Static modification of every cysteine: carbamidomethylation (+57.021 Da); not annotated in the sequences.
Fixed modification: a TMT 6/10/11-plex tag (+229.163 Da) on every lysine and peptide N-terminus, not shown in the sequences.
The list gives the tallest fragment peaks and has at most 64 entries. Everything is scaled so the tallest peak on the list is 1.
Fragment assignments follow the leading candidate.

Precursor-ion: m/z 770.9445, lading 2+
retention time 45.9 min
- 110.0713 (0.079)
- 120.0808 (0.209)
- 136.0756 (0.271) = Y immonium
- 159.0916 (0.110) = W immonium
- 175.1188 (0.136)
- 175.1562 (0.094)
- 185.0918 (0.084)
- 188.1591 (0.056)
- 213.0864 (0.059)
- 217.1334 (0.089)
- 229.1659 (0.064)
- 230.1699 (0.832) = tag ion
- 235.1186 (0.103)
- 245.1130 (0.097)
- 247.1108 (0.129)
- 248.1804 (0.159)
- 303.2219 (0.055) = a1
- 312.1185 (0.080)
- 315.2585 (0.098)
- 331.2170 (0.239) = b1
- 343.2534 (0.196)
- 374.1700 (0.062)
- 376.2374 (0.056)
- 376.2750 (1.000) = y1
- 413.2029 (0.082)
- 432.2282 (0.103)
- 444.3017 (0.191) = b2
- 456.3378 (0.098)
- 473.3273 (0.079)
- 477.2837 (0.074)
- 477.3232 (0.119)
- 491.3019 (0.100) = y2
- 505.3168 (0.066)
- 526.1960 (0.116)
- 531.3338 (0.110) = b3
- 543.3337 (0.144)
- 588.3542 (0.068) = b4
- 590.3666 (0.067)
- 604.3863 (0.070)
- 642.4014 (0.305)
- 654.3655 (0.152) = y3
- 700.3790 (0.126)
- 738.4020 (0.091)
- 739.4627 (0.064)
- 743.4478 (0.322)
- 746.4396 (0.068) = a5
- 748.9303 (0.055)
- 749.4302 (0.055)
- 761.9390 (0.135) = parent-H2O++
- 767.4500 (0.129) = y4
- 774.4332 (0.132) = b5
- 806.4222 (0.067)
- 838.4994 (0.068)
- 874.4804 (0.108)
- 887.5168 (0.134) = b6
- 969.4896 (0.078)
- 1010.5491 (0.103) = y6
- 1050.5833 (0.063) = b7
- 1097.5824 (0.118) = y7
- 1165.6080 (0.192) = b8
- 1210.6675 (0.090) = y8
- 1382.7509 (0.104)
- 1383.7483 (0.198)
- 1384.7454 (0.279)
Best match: TLSGWLYDK (99%)
Theoretical neutral mass: 1539.8703 Da
Precursor mass error: +2.7 ppm
Bonds covered: 8 of 8
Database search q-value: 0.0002
Measured neutral mass: 1539.874 Da
Residues whose order the peaks leave open: none

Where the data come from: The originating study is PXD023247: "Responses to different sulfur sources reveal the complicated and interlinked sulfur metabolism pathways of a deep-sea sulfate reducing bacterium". organism=Oceanidesulfovibrio marinus. Conditions of this sample: run type: fraction series; strain: CS1; material: cells. Proteins were proteolysed with trypsin. Acquisition details: instrument Q Exactive Plus, fragmentation HCD.